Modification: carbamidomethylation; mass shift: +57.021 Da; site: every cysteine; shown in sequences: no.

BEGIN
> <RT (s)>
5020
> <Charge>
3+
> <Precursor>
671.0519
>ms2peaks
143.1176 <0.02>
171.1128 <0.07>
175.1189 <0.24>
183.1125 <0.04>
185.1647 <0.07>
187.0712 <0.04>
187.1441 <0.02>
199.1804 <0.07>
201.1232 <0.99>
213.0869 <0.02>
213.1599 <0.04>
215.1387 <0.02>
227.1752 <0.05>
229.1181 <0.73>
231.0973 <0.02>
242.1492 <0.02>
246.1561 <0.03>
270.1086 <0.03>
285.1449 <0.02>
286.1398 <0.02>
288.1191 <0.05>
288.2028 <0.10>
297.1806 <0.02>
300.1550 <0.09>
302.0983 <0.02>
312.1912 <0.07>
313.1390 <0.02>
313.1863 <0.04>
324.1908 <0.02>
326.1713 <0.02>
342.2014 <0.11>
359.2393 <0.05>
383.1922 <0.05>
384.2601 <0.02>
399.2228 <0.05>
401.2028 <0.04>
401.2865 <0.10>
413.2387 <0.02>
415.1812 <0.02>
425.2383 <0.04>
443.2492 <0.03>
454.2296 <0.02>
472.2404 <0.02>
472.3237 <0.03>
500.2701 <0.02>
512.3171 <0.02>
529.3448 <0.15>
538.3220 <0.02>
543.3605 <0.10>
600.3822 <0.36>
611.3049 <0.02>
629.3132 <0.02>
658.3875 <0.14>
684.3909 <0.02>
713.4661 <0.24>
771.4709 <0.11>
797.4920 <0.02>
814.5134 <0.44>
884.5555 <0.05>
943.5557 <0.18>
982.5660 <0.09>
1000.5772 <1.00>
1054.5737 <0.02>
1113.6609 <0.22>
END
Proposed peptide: LQNASRDLLGETLAQLIR, 90%
PTMs: none; Monoisotopic mass: 2010.1222 Da; Share of listed intensity explained: 82%; Bonds covered: 11 of 17; Measured neutral mass: 2010.134 Da; Residues whose order the peaks leave open: L1-Q2, N3-L8
Annotation:
- 175.1189: y1
- 288.2028: y2
- 401.2865: y3
- 529.3448: y4
- 600.3822: y5
- 713.4661: y6
- 814.5134: y7
- 943.5557: y8
- 1000.5772: y9
- 1113.6609: y10
- 242.1492: b2
- 384.2601: y3-17
- 512.3171: y4-17
- 797.4920: y7-17
- 982.5660: y9-18
- 143.1176: internal-LG-28
- 171.1128: internal-LG
- 187.0712: internal-GE
- 187.1441: internal-TL-28
- 199.1804: internal-LL-28
- 201.1232: internal-DL-28
- 213.0869: internal-ET-18
- 215.1387: internal-TL
- 227.1752: internal-LL
- 229.1181: internal-DL
- 231.0973: internal-ET
- 270.1086: internal-GET-18
- 288.1191: internal-GET
- 300.1550: internal-LGE
- 313.1863: internal-LAQ
- 399.2228: internal-DLLG
- 401.2028: internal-LGET
- 413.2387: internal-LLGE
Looks chimeric with: LVETLQADSGLLLDALLAR/3 at m/z 671.05, with b2 213.1599, y2 246.1561, b3 342.2014, y3 359.2393, b4 443.2492, y4 472.3237, y5 543.3605, y6 658.3875, b6 684.3909, y7 771.4709, y8 884.5555

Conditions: The sample analysed here came from Homo sapiens. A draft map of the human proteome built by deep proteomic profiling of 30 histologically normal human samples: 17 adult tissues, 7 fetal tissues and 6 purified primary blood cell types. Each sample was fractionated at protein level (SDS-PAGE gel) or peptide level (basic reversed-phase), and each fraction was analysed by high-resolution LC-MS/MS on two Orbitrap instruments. Experimental condition: clinical group: histologically normal; time: adult; material: liver; extract: basic reversed-phase peptide fractionation; method: basic reversed-phase fractionation, LTQ Orbitrap Elite; fraction: 08. Digestion was done with trypsin. Ion dissociation was performed by HCD.